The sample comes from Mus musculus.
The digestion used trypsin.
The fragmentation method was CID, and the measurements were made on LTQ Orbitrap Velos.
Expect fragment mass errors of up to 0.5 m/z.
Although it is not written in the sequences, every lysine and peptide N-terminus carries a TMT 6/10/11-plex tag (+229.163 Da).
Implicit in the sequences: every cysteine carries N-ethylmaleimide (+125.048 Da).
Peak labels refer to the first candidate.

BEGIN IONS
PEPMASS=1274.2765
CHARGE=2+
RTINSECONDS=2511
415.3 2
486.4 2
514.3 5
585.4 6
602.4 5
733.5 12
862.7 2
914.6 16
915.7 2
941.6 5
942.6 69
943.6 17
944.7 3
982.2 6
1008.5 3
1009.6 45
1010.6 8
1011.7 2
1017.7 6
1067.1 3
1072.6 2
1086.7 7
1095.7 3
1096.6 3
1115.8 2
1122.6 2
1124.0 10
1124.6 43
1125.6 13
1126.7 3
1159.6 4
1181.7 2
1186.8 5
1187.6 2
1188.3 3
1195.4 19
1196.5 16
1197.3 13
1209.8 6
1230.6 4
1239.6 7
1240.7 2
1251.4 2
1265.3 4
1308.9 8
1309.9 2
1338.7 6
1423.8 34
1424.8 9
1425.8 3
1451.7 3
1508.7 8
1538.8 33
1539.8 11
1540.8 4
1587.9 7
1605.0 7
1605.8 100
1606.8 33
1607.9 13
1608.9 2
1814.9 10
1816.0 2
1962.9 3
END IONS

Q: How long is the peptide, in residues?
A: Residues: 15.

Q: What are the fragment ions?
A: y2 (733.5) | y3 (862.7) | y4 (1009.6) | y5 (1124.6) | y6 (1239.6) | y7 (1338.7) | y9 (1508.7) | y10 (1605.8) | y11²⁺ (982.2) | y12²⁺ (1017.7) | y13²⁺ (1067.1) | y14²⁺ (1124.0) | b2 (415.3) | b3 (514.3) | b4 (585.4) | b5 (942.6) | b7 (1096.6) | b8 (1209.8) | b9 (1308.9) | b10 (1423.8) | b11 (1538.8) | b13 (1814.9) | y10-H2O (1587.9) | y12-H2O²⁺ (1008.5) | a3 (486.4) | a5 (914.6) | a8 (1181.7) | p-H2O²⁺ (1265.3) | b5+i (943.6) | y4+i (1010.6) | y5+i (1125.6) | y6+i (1240.7) | b9+i (1309.9) | b10+i (1424.8) | b11+i (1539.8) | y10+i (1606.8) | b13+i (1816.0)

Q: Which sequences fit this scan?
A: ANVAKPGLVDDFEKK
Confidence: 99%
Other contenders: none found

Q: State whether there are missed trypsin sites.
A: Yes; the enzyme missed 1, after K14.